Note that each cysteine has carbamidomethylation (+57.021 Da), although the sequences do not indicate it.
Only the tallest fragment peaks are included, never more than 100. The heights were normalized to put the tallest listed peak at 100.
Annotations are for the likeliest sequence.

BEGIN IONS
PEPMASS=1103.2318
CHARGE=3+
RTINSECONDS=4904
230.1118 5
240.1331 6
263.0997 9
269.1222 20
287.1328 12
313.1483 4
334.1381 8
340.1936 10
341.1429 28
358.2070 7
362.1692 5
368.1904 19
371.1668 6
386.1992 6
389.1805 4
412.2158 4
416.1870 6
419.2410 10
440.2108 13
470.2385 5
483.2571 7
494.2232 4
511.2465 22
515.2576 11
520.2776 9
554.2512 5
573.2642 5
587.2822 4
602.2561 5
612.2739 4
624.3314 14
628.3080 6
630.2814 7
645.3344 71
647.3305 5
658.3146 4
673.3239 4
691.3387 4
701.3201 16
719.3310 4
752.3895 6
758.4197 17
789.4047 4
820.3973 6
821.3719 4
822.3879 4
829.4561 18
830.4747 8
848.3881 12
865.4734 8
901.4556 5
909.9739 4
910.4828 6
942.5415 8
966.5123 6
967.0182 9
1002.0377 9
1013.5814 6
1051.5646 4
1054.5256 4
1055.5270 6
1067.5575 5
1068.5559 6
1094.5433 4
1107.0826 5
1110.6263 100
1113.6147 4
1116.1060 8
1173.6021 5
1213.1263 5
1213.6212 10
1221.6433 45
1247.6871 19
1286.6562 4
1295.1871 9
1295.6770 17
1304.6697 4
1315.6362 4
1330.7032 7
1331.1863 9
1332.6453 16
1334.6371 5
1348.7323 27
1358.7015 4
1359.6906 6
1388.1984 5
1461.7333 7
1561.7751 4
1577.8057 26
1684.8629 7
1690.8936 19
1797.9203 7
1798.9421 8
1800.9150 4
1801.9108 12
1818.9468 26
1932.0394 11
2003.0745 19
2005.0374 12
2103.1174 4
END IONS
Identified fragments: [(419.2410, "y3"), (645.3344, "y5"), (758.4197, "y6"), (829.4561, "y7"), (942.5415, "y8"), (1013.5814, "y9"), (1110.6263, "y10"), (1247.6871, "y11"), (1348.7323, "y12"), (1577.8057, "y14"), (789.4047, "y14(2+)"), (1690.8936, "y15"), (1818.9468, "y16"), (909.9739, "y16(2+)"), (1932.0394, "y17"), (966.5123, "y17(2+)"), (2003.0745, "y18"), (1002.0377, "y18(2+)"), (1051.5646, "y19(2+)"), (1221.6433, "y22(2+)"), (1295.1871, "y23(2+)"), (1330.7032, "y24(2+)"), (1388.1984, "y25(2+)"), (1461.7333, "y26(2+)"), (1561.7751, "y28(2+)"), (287.1328, "b4"), (386.1992, "b5"), (719.3310, "b8"), (628.3080, "y5-NH3"), (1800.9150, "y16-H2O"), (1801.9108, "y16-NH3"), (901.4556, "y16-NH3(2+)"), (1107.0826, "y20-NH3(2+)"), (1213.1263, "y22-NH3(2+)"), (1286.6562, "y23-NH3(2+)"), (269.1222, "b4-H2O"), (368.1904, "b5-H2O"), (515.2576, "b6-H2O"), (630.2814, "b7-H2O"), (701.3201, "b8-H2O"), (848.3881, "b9-H2O"), (358.2070, "a5"), (691.3387, "a8"), (230.1118, "AGT internal"), (263.0997, "FD internal"), (334.1381, "FDA internal"), (341.1429, "PDQ internal"), (362.1692, "VFD internal"), (440.2108, "PDQV internal"), (511.2465, "PDQVA internal"), (624.3314, "PDQVAI internal"), (910.4828, "y16(2+) 13C"), (967.0182, "y17(2+) 13C"), (1213.6212, "y22-NH3(2+) 13C")]
What it could be:
- GAGTVFDAFPDQVAIQLNDTHPALAIPELMR [secure, 99%]
Mods: none
Chemical formula: C148H231N39O45S
Calculated mass: 3306.6707 Da
Bond coverage: 22 of 30
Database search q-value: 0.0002
Source protein: Glycogen phosphorylase, liver form (PYGL, P06737)
Protein positions: 322-352
Order not shown by the fragments: G1-G3, P10-Q12, N18-D19, P27-E28, L29-R31

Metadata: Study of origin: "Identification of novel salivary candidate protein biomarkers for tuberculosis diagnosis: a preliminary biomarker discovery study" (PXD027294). The sample material stems from Homo sapiens. Salivary proteins methanol/chloroform precipitated, FASP trypsin digestion, C18 desalting; nanoLC C18 (60 min 6-40% acetonitrile gradient) on Q Exactive Orbitrap, top-10 data-dependent acquisition, positive mode. The protease here was trypsin. Recorded with HCD fragmentation (instrument: Q Exactive).